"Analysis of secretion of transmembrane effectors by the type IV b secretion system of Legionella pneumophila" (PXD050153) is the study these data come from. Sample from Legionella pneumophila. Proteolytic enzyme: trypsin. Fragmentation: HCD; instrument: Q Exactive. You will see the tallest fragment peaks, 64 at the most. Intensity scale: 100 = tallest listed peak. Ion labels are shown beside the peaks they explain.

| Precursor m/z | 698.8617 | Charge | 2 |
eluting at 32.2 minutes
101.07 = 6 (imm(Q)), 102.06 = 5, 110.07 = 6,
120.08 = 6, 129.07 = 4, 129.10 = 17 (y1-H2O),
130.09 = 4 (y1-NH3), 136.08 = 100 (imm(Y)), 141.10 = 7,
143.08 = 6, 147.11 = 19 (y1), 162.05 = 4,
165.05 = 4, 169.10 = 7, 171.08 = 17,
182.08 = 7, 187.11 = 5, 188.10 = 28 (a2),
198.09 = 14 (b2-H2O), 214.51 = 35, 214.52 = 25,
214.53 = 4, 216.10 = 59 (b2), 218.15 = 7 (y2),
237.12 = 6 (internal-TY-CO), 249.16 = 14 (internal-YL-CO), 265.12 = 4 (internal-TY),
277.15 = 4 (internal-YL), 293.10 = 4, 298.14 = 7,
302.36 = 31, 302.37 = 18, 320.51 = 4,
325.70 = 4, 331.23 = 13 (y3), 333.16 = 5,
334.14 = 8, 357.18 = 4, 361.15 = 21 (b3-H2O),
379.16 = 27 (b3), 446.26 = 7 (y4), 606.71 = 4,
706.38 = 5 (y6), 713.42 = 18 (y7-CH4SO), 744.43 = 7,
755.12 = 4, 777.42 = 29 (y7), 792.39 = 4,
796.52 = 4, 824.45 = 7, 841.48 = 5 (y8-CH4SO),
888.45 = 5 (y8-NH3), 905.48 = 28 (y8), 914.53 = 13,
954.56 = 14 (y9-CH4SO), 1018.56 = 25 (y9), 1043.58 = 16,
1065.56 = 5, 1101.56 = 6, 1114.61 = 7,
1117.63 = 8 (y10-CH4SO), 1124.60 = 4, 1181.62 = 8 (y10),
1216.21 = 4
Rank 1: NTYLQAM[Oxidation]IDLAK - 0.99
PTMs: oxidation on M7 | Calculated monoisotopic mass: 1395.7068 Da | Error: +1.5 ppm | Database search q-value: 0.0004 | Observed mass: 1395.709 Da | Order not fixed by the main ion series: N1-T2, M7-I8
Probable second peptide in the scan: VSPAEGIEINLQK [z=2] - b2 187.11, y6 744.43, y8 914.53, y9 1043.58, y10 1114.61